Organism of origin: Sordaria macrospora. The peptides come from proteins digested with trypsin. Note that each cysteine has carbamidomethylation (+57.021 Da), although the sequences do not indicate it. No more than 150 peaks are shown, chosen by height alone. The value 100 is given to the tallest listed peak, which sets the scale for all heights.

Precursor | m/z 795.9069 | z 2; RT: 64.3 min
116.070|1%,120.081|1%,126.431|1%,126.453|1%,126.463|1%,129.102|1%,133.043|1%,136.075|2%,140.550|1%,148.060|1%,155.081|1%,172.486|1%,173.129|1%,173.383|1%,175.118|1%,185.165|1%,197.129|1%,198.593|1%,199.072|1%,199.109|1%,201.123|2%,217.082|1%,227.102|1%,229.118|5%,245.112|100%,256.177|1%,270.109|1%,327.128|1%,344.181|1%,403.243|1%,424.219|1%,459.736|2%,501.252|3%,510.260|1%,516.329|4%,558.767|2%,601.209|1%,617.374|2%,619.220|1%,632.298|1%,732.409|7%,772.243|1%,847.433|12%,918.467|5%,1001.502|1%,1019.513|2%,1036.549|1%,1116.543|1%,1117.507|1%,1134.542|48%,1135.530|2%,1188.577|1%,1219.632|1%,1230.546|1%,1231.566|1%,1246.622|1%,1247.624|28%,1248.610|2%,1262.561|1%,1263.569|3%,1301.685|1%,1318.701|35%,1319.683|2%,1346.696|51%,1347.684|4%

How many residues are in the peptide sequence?
The peptide is 14 residues long.

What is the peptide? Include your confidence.
RVFITDDATDLVPE
Match probability: 99%
Alternative assignments: none

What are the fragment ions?
120.081 imm F
148.060 y1
197.129 internal VP
199.072 internal TD-H2O
201.123 internal DL-CO
217.082 internal TD
227.102 y2-H2O
229.118 internal DL
245.112 y2
256.177 b2
344.181 y3
403.243 b3
424.219 b7^2
459.736 b8^2
501.252 b9-H2O^2
510.260 b9^2
516.329 b4
558.767 b10-H2O^2
617.374 b5
732.409 b6
847.433 b7
918.467 b8
1001.502 b9-H2O
1019.513 b9
1117.507 b10-NH3
1134.542 b10
1219.632 a11
1247.624 b11
1318.701 a12
1346.696 b12

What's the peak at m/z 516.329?
Ion b4 is the peak at m/z 516.329: the first 4 residues (RVFI), charge 1+.